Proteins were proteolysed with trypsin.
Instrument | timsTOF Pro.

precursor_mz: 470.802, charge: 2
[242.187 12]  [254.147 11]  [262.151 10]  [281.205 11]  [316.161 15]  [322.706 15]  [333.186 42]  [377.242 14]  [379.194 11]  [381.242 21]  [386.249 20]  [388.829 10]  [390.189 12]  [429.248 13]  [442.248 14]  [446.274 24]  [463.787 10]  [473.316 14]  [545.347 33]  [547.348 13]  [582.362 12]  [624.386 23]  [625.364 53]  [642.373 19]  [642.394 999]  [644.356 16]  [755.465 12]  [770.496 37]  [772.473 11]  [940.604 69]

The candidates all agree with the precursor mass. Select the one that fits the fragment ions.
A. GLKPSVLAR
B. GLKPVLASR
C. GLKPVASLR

GLKPVLASR, listed as B. b and y ions matched: 4 for A, 6 for B and 4 for C.

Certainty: confident, 99%
Marked peaks: 242.19 LK internal; 262.15 y2+; 316.16 y3-NH3+; 333.19 y3+; 377.24 y7-NH3++; 429.25 y4-NH3+; 446.27 y4+; 545.35 y5+; 624.39 y6-H2O+; 625.36 y6-NH3+; 642.39 y6+; 770.50 y7+